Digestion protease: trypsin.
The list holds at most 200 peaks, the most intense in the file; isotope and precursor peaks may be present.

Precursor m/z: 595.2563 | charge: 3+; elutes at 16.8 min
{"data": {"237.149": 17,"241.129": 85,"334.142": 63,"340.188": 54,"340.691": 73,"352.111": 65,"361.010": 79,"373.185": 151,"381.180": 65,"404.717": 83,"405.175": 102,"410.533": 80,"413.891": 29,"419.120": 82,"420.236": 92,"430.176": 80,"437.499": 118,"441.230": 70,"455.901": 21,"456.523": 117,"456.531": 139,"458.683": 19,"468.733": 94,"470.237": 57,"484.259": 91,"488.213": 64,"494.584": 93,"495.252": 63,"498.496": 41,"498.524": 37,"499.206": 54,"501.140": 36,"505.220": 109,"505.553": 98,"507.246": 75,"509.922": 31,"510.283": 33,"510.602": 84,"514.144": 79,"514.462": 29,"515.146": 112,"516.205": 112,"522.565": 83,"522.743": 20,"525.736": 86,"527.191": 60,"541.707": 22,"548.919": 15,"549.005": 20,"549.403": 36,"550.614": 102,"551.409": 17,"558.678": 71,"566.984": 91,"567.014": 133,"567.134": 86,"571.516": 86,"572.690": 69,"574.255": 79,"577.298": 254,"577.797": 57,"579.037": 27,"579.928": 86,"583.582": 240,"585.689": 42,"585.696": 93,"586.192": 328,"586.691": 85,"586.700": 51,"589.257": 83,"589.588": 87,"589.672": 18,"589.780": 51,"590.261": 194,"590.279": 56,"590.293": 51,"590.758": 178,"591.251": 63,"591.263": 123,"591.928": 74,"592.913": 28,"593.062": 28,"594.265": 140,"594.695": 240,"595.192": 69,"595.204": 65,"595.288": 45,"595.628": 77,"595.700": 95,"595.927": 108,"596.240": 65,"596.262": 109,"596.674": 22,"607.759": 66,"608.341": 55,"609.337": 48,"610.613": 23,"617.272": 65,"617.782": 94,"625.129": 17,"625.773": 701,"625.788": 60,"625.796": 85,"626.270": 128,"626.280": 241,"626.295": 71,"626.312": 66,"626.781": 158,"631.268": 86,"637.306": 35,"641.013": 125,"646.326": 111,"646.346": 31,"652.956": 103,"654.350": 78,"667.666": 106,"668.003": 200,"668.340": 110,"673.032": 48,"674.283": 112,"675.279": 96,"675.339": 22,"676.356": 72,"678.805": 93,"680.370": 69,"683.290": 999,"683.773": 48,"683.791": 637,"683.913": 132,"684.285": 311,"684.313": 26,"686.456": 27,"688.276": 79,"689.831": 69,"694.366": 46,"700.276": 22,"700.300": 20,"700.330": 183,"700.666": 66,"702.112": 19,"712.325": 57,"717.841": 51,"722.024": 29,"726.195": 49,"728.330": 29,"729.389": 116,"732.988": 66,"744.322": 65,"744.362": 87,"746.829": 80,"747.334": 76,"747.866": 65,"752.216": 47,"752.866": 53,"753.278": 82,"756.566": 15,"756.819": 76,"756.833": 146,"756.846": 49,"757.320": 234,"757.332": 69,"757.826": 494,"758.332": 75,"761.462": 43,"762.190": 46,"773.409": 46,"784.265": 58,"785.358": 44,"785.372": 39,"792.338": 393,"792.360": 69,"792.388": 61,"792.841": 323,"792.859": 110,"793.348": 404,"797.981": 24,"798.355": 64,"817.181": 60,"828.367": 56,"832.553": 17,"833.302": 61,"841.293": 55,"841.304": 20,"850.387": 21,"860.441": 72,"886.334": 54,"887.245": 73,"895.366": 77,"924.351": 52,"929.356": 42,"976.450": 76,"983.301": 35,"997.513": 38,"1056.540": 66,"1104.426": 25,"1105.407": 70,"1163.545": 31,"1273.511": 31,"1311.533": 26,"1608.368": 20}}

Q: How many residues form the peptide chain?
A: Its length is 14 residues.

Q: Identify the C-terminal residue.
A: That is arginine (R).

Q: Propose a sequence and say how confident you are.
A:
#1 EAAFDAEY(+79.97)QRNPHR (99%)

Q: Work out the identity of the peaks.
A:
y5++ 340.188
y7++ 525.736
y8++ 590.261
y9++ 625.773
y10++ 683.290
y11++ 756.819
y12++ 792.338
b9+ 1105.407
b11++ 688.276
y9-NH3++ 617.272
y10-H2O++ 674.283
b5-H2O+ 516.205
parent-H2O+++ 589.257
int. AFD 334.142
int. AAFD 405.175
int. EY(+79.97)Q 501.140
parent-H2O+++ 13C 589.588
y8++ 13C 590.758
y8++ 13C2 591.263
y9++ 13C 626.270
y10++ 13C 683.791
y12++ 13C 792.841
y12++ 13C2 793.348

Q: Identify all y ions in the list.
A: y5, y7, y8, y9, y10, y11 and y12.

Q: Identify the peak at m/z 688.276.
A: The peak at m/z 688.276 belongs to b11++, i.e. the first 11 residues (EAAFDAEYQRN), charge 2+.